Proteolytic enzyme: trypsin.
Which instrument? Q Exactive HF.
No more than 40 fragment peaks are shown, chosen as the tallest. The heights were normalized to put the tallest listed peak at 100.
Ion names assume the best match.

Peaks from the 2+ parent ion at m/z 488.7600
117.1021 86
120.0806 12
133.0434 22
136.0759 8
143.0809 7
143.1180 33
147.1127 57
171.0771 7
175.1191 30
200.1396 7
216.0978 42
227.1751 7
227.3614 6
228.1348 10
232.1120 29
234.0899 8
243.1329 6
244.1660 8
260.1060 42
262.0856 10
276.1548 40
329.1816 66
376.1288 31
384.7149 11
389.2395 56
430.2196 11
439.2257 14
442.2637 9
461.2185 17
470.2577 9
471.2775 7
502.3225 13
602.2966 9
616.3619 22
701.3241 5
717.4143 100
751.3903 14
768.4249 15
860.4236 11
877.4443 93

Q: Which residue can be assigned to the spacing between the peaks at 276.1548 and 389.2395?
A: The gap is 113.0847, which matches leucine or isoleucine (L/I), residue mass 113.0841.

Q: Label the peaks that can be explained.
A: imm C(cam) 133.04 | y1 147.11 | int NI-CO 200.14 | int TN 216.10 | int II 227.18 | int NI 228.13 | a2 232.11 | int C[Carbamidomethyl]T-CO 234.09 | int IE 243.13 | b2 260.11 | int C[Carbamidomethyl]T 262.09 | y2 276.15 | int TNI 329.18 | int C[Carbamidomethyl]TN 376.13 | y3 389.24 | y7-H2O^2 430.22 | y7^2 439.23 | int TNII 442.26 | int NIIE 470.26 | y4 502.32 | y5 616.36 | y6 717.41 | y7-NH3 860.42 | y7 877.44

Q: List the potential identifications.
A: VC[Carbamidomethyl]TNIIEK
P(correct): 0.99

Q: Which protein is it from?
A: Myoferlin (MYOF, Q9NZM1), residues 408 to 415.

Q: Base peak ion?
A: The ion at m/z 717.4143 is y6, corresponding to the last 6 residues (TNIIEK), charge 1+.

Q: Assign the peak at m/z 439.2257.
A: You are looking at y7^2 at m/z 439.2257, which corresponds to the last 7 residues (CTNIIEK), charge 2+.

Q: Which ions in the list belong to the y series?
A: y1, y2, y3, y4, y5, y6 and y7.